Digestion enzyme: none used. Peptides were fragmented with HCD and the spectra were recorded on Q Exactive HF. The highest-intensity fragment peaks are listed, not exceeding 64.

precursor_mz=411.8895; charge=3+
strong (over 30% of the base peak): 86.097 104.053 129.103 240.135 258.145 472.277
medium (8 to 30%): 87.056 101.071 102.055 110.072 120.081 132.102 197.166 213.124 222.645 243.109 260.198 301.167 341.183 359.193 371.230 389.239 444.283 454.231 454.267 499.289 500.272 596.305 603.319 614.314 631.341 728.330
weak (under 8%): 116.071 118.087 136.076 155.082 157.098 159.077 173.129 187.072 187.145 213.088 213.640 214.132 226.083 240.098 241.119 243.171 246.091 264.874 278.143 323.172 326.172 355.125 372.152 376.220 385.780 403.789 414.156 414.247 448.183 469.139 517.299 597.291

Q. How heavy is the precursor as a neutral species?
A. 1232.647 Da, calculated as (m/z − 1.00728) × 3.

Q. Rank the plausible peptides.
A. KETIMNQEKL, 0.99

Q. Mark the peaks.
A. 86.097: immonium L/I; 87.056: immonium N; 101.071: immonium Q; 102.055: immonium E; 104.053: immonium M; 132.102: y1+; 240.135: b2-H2O+; 241.119: b2-NH3+; 243.109: int. NQ; 243.171: y2-NH3+; 246.091: int. MN; 258.145: b2+; 260.198: y2+; 341.183: b3-H2O+; 359.193: b3+; 371.230: y3-H2O+; 372.152: int. NQE; 389.239: y3+; 444.283: a4+; 454.267: b4-H2O+; 472.277: b4+; 499.289: y4-H2O+; 500.272: y4-NH3+; 517.299: y4+; 603.319: b5+; 614.314: y5-NH3+; 631.341: y5+

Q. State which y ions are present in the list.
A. y1, y2, y3, y4 and y5.

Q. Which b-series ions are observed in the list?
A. b2, b3, b4 and b5.

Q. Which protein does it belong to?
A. Transcription factor BTF3 (BTF3, P20290), residues 46 to 55.

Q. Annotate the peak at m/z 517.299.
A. Peak m/z 517.299 -> y4+: the last 4 residues (QEKL), charge 1+.